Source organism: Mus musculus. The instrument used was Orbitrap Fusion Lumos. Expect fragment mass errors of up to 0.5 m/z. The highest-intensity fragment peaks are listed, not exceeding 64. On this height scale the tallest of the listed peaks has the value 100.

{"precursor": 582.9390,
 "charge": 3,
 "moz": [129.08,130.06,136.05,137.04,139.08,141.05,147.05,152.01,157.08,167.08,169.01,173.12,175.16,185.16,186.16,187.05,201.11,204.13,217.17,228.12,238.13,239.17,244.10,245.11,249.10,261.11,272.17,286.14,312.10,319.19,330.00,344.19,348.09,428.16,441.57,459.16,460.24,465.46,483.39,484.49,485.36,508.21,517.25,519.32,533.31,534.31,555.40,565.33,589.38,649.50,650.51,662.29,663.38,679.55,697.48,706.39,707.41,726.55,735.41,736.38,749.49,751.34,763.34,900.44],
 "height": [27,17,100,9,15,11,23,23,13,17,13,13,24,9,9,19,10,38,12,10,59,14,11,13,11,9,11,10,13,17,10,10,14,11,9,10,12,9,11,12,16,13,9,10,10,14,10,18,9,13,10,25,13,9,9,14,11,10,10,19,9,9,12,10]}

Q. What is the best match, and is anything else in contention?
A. S(+79.97)PAINFHHTPFVDGK (prob. 0.99)

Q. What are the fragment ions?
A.
mz,ion
129.08,y1-H2O
147.05,y1
167.08,b2-H3PO4
186.16,y2-H2O
204.13,y2
238.13,b3-H3PO4
319.19,y3
519.32,y9^2
565.33,y5
662.29,y6
663.38,y6 isotope
763.34,y7 or b13-H2O^2
900.44,y8

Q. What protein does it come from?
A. Janus kinase and microtubule-interacting protein 3 (Jakmip3, Q5DTN8), residues 622 to 636.